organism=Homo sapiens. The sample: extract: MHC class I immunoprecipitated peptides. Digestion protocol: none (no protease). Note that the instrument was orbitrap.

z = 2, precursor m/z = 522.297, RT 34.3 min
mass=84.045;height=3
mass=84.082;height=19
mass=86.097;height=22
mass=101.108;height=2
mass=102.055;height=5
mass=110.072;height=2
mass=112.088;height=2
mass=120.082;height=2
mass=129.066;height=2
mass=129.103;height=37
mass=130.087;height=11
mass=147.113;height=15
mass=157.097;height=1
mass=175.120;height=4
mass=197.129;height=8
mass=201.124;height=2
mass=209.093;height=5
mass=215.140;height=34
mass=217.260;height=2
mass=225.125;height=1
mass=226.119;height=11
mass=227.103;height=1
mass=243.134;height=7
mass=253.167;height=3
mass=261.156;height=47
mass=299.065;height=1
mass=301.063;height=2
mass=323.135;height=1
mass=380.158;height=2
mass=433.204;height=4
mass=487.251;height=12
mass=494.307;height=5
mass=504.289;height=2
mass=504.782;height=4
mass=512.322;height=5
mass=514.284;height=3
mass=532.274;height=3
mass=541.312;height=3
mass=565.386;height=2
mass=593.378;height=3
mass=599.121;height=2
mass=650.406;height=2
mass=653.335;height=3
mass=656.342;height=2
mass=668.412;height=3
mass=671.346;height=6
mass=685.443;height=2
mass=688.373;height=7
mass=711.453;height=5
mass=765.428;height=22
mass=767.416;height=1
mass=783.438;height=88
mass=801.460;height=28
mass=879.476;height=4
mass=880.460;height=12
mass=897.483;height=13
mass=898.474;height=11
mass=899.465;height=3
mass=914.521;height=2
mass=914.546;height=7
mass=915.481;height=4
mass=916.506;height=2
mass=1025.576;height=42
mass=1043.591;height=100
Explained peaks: y1 147.113, y2 261.156, y4 433.204, y5 532.274, y6 688.373, y7 801.460, y8 914.546, b2 243.134, b4 512.322, b6 668.412, b7 783.438, b8 897.483, y1-H2O 129.103, y1-NH3 130.087, y6-NH3 671.346, b2-H2O 225.125, b4-H2O 494.307, b5-H2O 593.378, b6-H2O 650.406, b7-H2O 765.428, b8-H2O 879.476, b8-NH3 880.460, a1 102.055, a2 215.140, precursor 1043.591, internal VG 157.097, immonium E-H2O 84.045, immonium K-NH3 84.082, immonium L/I 86.097, immonium K 101.108, immonium R-NH3 112.088
Plausible peptides:
1. EIIRVGDNK | 0.99
Modified residues: none | Monoisotopic mass: 1042.5771 Da | Bonds covered: 8 of 8 | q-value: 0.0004 | Source protein: Serine/threonine-protein kinase MRCK alpha (CDC42BPA, Q5VT25) | Location: 1258-1266 | Protein's organism: Homo sapiens